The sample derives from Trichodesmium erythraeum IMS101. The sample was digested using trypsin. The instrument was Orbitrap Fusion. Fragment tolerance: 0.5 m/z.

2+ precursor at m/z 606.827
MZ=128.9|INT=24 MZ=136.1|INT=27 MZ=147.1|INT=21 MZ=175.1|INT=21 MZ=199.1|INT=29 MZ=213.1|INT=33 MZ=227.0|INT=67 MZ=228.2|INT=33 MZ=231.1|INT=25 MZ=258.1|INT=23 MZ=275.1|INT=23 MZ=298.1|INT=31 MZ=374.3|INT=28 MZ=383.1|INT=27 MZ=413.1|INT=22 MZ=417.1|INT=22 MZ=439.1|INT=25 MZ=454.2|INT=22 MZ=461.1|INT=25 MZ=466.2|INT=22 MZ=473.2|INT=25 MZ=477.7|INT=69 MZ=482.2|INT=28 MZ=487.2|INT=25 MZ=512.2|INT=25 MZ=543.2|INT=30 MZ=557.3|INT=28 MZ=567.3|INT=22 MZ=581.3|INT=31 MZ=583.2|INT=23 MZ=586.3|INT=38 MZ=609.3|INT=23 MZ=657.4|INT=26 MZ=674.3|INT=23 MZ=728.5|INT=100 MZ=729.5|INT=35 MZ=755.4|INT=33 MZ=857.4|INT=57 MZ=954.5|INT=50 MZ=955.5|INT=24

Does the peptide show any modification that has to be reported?
Nope.

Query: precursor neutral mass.
That works out to 1211.639 Da: (m/z − 1.00728) × 2.

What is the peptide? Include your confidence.
EEPEAALVVQK 0.99

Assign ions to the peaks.
y(1)-H2O (128.9), y(1) (147.1), a(2) (231.1), y(2)-NH3 (258.1), y(2) (275.1), y(3) (374.3), y(4) (473.2), y(9) 2+ (477.7), y(5) (586.3), b(6)-H2O (609.3), y(6) (657.4), y(7) (728.5), y(7) isotope (729.5), y(8) (857.4), y(9) (954.5), y(9) isotope (955.5)

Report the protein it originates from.
Pyridine nucleotide-disulphide oxidoreductase dimerisation region (Tery_3348, Q10Z74), residues 208 to 218.

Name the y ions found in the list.
y1, y2, y3, y4, y5, y6, y7, y8 and y9.

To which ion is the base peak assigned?
The signal at m/z 728.5 is annotated y(7): the last 7 residues (AALVVQK), charge 1+.

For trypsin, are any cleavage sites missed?
None present.